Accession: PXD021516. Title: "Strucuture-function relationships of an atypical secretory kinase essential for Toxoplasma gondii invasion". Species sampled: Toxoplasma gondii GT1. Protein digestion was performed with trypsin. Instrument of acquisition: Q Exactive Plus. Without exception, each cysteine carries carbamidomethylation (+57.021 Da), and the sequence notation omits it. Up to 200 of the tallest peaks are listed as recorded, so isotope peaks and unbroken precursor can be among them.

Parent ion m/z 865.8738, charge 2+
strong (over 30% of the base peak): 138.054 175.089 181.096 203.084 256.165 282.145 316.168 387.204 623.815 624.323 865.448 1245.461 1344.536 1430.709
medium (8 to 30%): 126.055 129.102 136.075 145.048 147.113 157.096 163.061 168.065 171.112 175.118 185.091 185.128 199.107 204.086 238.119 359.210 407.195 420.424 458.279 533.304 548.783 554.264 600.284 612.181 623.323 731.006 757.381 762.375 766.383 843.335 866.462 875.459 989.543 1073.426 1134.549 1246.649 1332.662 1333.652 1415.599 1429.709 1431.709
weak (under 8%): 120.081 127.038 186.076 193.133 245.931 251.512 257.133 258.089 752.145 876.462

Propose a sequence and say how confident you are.
MALAVGDTECEFMEK
Certainty: 99%

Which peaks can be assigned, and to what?
y10 at 1245.461; b3 at 316.168; b2 at 203.084; y11 at 1344.536; b4 at 387.204; internal ALA at 256.165; a2 at 175.089; a4 at 359.210; y1-H2O at 129.102; y8 at 1073.426; b2+i at 204.086; y6 at 843.335; y1 at 147.113; y4 at 554.264; y3 at 407.195; internal AL at 185.128; internal AV at 171.112; internal VG at 157.096; imm F at 120.081